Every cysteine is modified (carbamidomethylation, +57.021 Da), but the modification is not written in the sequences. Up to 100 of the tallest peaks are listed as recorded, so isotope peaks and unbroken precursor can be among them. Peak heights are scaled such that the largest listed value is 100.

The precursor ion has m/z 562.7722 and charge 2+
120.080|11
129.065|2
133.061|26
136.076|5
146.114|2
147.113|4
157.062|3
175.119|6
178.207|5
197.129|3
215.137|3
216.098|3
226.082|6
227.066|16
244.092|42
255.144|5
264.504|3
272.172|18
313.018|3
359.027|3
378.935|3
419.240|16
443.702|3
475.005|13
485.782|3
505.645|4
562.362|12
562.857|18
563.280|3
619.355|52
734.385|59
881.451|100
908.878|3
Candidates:
1. DQFDSLFPR	tentative, 55%
2. DQFDSIFPR	tentative, 45%
The I/L forms fit the peaks equally well.
Annotation (first sequence): 120.080 immonium F, 175.119 y1, 216.098 a2, 226.082 b2-H2O, 227.066 b2-NH3, 244.092 b2, 255.144 y2-NH3, 272.172 y2, 419.240 y3, 619.355 y5, 734.385 y6, 881.451 y7

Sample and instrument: Species in the dataset: Spodoptera frugiperda and Trichoplusia ni. Recorded for this sample: strain: High Five; material: cells; extract: tryptic peptides, high pH reversed-phase prefractionated; method: MaxQuant Andromeda peak list, HCD FTMS. Enzyme used for proteolysis: trypsin. Fragment m/z values are singly charged equivalents where a charge could be assigned, and as recorded otherwise.